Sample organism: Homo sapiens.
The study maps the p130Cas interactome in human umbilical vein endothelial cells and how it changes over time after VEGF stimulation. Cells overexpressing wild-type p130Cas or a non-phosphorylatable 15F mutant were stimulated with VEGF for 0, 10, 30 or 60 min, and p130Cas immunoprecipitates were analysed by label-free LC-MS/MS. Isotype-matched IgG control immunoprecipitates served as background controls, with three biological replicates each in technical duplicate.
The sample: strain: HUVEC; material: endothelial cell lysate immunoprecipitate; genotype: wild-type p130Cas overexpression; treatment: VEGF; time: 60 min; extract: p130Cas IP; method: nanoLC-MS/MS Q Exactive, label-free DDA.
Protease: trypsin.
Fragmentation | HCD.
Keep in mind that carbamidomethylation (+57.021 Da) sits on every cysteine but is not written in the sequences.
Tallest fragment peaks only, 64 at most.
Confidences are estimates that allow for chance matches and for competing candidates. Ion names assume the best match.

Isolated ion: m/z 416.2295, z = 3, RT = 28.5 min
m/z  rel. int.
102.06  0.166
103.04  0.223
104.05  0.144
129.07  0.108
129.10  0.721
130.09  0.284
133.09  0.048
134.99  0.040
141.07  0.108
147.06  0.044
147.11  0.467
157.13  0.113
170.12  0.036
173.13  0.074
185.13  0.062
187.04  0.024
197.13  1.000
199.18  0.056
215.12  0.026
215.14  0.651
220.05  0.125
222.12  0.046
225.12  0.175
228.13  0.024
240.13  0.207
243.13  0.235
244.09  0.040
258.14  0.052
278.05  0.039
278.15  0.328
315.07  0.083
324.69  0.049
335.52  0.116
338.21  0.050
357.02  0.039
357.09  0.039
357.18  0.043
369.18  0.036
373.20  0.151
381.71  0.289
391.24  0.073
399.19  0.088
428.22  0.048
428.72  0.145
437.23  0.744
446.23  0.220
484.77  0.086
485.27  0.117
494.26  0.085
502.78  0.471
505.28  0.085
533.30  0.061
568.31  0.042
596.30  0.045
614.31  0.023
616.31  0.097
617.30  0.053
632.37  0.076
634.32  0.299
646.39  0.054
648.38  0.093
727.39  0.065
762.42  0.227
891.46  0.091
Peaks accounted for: y7-H2O^2 437.23 | y1-H2O 129.10 | a2 215.14 | y8^2 502.78 | y1 147.11 | y2 278.15 | y5 634.32 | y6^2 381.71 | y1-NH3 130.09 | b2 243.13 | y6 762.42 | y7^2 446.23 | int(EK-H2O) 240.13 | b2-H2O 225.12 | a1 102.06 | y6-NH3^2 373.20 | immonium M 104.05 | y8^3 335.52 | y5-H2O 616.31 | y7 891.46 | y8-NH3^2 494.26 | y4 505.28 | y3 391.24 | int(EK) 258.14 | b3-H2O 338.21 | int(ENI) 357.18 | int(EN) 244.09 | int(NI) 228.13
Ranking:
* ELLEKENIMK (confidence 0.99)
Modifications: none
Elemental formula: C54H95N13O18S
Calculated mass: 1245.6639 Da
Precursor mass error: +2.2 ppm
Cleavages seen: 8 of 9
Protein match: Enhancer of filamentation 1 (NEDD9, Q14511)
Residues: 646-655
Organism: Homo sapiens